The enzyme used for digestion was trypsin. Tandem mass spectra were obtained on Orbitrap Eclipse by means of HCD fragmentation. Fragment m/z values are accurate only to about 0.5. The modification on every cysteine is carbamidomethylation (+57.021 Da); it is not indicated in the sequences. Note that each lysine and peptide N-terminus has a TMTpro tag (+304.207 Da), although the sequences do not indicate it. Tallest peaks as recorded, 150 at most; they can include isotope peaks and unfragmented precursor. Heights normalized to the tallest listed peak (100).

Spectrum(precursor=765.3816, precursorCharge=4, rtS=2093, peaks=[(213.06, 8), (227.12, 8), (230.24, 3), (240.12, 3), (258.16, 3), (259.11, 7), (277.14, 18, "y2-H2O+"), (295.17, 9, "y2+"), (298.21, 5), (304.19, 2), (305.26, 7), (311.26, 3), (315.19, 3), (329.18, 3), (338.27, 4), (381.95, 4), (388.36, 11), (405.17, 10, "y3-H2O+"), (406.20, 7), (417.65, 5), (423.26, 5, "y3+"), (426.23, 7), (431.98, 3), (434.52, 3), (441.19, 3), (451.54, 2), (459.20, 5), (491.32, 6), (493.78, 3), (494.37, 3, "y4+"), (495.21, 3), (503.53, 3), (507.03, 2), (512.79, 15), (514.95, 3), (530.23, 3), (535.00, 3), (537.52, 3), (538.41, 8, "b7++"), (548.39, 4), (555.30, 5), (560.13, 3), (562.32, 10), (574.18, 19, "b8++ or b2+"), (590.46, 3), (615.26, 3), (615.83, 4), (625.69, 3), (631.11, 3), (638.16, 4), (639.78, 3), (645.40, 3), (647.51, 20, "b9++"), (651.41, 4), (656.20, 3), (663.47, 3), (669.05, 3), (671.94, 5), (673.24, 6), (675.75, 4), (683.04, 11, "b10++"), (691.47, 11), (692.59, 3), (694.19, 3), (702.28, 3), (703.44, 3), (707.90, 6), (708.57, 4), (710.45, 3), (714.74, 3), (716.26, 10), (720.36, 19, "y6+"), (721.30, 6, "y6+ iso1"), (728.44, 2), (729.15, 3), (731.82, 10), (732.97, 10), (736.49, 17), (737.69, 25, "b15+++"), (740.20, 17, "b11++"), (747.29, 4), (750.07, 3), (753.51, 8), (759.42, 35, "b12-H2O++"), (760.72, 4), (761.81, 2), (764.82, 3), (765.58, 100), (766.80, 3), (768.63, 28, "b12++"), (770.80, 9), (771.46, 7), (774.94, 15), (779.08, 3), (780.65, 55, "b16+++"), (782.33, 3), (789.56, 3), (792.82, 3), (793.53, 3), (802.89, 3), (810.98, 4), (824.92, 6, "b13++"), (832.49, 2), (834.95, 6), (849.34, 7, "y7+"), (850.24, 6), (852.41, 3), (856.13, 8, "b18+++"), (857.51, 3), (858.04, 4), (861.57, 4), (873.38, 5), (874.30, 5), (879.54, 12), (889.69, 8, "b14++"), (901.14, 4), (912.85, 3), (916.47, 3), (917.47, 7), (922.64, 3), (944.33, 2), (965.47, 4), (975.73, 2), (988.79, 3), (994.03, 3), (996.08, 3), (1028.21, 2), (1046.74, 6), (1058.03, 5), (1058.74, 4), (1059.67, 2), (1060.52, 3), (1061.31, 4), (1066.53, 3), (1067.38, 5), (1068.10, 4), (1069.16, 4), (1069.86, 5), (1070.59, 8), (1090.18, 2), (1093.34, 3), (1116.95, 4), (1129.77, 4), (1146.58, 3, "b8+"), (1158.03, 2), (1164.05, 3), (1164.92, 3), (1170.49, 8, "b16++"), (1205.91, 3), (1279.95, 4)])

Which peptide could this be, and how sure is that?
RLNEGNSAM[Oxidation]ANGIEKEPEAQEM[Oxidation]
Match confidence: firm

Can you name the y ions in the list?
y2, y3, y4, y6 and y7.

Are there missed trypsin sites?
No cut occurred after R1 and K15, so the count is 2.